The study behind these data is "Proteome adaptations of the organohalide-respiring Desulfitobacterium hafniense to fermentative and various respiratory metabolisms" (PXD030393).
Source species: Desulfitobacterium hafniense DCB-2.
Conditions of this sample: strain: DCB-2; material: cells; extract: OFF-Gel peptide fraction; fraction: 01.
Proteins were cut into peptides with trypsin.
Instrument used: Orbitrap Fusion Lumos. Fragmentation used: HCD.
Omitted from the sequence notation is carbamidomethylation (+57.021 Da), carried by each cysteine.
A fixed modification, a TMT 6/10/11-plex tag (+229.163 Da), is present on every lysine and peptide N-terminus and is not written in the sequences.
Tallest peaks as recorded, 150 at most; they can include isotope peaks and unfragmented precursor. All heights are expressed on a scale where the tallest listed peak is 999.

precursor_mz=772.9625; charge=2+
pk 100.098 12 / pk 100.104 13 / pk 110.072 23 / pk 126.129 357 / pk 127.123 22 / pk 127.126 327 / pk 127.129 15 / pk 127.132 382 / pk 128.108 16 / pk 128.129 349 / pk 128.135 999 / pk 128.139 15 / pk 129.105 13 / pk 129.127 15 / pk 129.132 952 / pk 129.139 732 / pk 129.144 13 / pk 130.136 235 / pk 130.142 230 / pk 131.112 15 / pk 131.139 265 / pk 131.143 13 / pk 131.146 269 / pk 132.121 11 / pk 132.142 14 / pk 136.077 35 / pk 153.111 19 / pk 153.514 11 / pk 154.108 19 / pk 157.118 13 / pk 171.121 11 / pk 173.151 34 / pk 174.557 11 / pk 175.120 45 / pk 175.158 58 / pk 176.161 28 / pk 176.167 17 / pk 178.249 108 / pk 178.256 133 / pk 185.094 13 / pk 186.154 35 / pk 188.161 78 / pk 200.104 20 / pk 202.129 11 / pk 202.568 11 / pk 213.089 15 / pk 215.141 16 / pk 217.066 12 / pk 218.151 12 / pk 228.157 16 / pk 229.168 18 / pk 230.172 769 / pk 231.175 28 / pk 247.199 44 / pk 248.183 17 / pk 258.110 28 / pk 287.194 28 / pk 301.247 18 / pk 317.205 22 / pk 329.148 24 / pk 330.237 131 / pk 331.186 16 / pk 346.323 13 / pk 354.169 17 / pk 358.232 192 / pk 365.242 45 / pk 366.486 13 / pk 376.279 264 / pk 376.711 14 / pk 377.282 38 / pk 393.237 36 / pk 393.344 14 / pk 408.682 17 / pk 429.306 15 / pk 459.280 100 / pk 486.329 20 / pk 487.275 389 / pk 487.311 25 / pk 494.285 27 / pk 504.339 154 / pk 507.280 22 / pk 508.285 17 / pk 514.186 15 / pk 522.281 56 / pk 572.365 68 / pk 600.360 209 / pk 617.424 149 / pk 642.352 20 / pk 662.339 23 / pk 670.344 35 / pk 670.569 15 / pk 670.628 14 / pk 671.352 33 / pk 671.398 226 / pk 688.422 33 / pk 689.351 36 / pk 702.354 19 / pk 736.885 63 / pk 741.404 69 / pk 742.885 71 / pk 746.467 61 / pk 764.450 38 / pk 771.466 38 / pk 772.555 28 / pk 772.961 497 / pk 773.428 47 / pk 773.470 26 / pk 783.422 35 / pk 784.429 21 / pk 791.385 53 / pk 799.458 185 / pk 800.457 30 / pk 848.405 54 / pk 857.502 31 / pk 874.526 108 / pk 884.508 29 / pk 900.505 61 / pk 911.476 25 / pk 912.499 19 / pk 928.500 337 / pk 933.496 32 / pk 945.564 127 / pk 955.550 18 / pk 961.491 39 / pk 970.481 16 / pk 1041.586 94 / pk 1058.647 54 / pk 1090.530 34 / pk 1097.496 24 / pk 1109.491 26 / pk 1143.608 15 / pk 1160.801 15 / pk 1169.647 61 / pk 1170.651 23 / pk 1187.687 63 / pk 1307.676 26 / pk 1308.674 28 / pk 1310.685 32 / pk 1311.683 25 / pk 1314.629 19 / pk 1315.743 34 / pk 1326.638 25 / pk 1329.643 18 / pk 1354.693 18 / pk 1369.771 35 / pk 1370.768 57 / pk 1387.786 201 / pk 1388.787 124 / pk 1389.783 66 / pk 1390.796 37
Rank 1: QELAQEIQK
Confidence: very strong, 99%
Modifications: only the fixed ones
Elemental formula: C62[13C]8H119N15[15N]2O21
Calculated mass: 1543.8976 Da
Error: +8.3 ppm
Matched intensity: 76%
Cleavages seen: 8 of 8
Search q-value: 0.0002
Protein match: Extracellular solute-binding protein family 5 (Dhaf_0337, B8G0Y5)
Protein's organism: Desulfitobacterium hafniense
Neutral mass: 1543.910 Da
Order taken from the database: none
Peak assignments:
m/z 128.135: tag reporter
m/z 129.132: tag reporter
m/z 230.172: intact tag
m/z 129.139: tag reporter
m/z 772.961: prec^2
m/z 487.275: b_2
m/z 127.132: tag reporter
m/z 126.129: tag reporter
m/z 128.129: tag reporter
m/z 928.500: b_6
m/z 127.126: tag reporter
m/z 131.146: tag reporter
m/z 131.139: tag reporter
m/z 376.279: y_1
m/z 130.136: tag reporter
m/z 130.142: tag reporter
m/z 671.398: b_4
m/z 600.360: b_3
m/z 358.232: b_1
m/z 799.458: b_5
m/z 504.339: y_2
m/z 617.424: y_3
m/z 330.237: a_1
m/z 945.564: y_6
m/z 874.526: y_5
m/z 459.280: a_2
m/z 1041.586: b_7
m/z 572.365: a_3
m/z 1187.687: y_8
m/z 900.505: a_6
m/z 1169.647: b_8
m/z 746.467: y_4
m/z 1058.647: y_7
m/z 771.466: a_5
m/z 377.282: y_1 M+1
m/z 764.450: prec-NH3^2
m/z 857.502: y_5-NH3
m/z 800.457: b_5 M+1
m/z 231.175: intact tag M+1
m/z 258.110: internal-QE
m/z 773.470: prec^2 M+1
m/z 911.476: b_6-NH3
m/z 487.311: y_2-NH3
m/z 329.148: internal-AQE
m/z 1170.651: b_8 M+1
m/z 127.123: tag reporter
m/z 200.104: internal-AQ
m/z 486.329: y_2-H2O
m/z 129.127: tag reporter
m/z 128.139: tag reporter
m/z 127.129: tag reporter
m/z 131.143: tag reporter
m/z 129.144: tag reporter